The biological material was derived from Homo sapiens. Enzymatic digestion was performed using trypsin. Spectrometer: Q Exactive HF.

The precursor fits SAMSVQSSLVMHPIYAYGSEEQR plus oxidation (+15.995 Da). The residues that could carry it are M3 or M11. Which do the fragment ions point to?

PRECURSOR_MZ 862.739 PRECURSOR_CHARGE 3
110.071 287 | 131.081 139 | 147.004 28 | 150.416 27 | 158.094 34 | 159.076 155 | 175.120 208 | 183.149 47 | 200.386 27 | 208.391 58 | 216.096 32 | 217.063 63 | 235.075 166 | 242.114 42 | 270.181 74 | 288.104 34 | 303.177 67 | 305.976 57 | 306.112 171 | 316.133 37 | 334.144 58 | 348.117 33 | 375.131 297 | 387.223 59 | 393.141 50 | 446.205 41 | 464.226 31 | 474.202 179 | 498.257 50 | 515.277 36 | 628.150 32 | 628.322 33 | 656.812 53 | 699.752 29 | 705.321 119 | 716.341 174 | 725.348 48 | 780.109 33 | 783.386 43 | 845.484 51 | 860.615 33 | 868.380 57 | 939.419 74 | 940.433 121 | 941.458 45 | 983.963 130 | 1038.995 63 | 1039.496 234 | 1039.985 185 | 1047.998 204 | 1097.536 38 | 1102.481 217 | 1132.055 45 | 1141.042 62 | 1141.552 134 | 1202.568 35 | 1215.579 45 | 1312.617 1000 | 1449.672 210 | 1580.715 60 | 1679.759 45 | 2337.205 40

Fits M3, not M11: b3 at 306.112, y17²⁺ at 983.963 and y18²⁺ at 1047.998. The modification is placed on M3, which gives SAM[Oxidation]SVQSSLVMHPIYAYGSEEQR.

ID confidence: 99%
Marked peaks: 110.071 Imm-H, 131.081 a2, 158.094 y1-NH3, 159.076 b2, 175.120 y1, 216.096 internal QS, 217.063 internal M[Oxidation]S-H2O, 235.075 internal M[Oxidation]S, 242.114 b3-CH4SO, 288.104 b3-H2O, 303.177 y2, 306.112 b3, 316.133 y5-NH3²⁺, 334.144 internal M[Oxidation]SV, 375.131 b4-H2O, 387.223 internal SSLV, 393.141 b4, 474.202 b5-H2O, 656.812 y11²⁺, 705.321 y6, 716.341 y12-H2O²⁺, 725.348 y12²⁺, 868.380 y7, 939.419 y8, 941.458 b17²⁺, 983.963 y17²⁺, 1038.995 y18-H2O²⁺, 1039.496 y18-NH3²⁺, 1047.998 y18²⁺, 1097.536 y19²⁺, 1102.481 y9, 1132.055 y20-H2O²⁺, 1141.042 y20²⁺, 1141.552 y20²⁺+i, 1215.579 y10, 1312.617 y11, 1449.672 y12, 1580.715 y13